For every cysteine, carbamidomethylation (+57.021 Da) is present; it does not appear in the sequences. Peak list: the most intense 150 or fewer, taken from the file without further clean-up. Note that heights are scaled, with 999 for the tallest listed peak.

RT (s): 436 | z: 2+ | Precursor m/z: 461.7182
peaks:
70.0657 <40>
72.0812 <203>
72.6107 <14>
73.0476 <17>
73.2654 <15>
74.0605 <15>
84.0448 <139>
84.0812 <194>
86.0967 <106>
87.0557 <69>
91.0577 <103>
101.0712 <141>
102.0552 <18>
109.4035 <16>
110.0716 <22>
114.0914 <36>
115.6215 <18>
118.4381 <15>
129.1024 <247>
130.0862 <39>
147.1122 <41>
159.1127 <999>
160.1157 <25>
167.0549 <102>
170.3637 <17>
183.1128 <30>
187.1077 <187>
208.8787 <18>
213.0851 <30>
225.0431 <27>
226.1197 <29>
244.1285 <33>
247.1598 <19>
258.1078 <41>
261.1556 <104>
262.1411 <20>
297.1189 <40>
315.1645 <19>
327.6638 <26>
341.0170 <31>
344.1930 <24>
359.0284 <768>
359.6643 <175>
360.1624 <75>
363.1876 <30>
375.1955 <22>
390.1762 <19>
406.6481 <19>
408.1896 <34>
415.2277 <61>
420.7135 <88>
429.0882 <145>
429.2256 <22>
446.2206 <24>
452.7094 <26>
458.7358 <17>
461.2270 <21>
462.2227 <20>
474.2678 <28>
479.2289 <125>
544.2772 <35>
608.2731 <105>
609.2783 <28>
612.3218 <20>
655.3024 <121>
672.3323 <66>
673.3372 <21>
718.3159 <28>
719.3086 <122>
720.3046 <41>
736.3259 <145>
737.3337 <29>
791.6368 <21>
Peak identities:
y1 147.1122
y2 261.1556
y3 408.1896
y4 479.2289
y5 608.2731
y6 736.3259
b2 187.1077
b3 315.1645
y1-H2O 129.1024
y1-NH3 130.0862
y2-NH3 244.1285
y3-CH4SO 344.1930
y4-CH4SO 415.2277
y6-CH4SO 672.3323
y6-H2O 718.3159
y6-NH3 719.3086
y6-H2O^2 359.6643
a2 159.1127
p-H2O^2 452.7094
int QE 258.1078
immonium V 72.0812
immonium E-H2O 84.0448
immonium K-NH3 84.0812
immonium N 87.0557
immonium Q 101.0712
immonium E 102.0552
a2 iso1 160.1157
y6-H2O^2 iso1 360.1624
y5 iso1 609.2783
y6-CH4SO iso1 673.3372
y6 iso1 737.3337
Shortlist:
  SVQEAM(ox)NK | 0.99
PTMs: oxidation on M6 | Formula: C36H63N11O15S | Calculated monoisotopic mass: 921.4226 Da | Cleavages seen: 6 of 7 | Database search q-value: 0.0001 | Neutral mass: 921.422 Da | Order taken from the database: S1-V2

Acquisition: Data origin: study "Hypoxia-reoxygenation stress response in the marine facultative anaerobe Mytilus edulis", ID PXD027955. organism=Mytilus edulis. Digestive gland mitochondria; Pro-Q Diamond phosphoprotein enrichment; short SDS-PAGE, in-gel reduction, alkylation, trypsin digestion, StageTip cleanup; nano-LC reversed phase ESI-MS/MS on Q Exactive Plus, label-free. Sample details: material: digestive gland mitochondria; extract: phosphoprotein enrichment; treatment: hypoxia-reoxygenation (10 min anoxia, 15 min reoxygenation). For digestion, trypsin was used.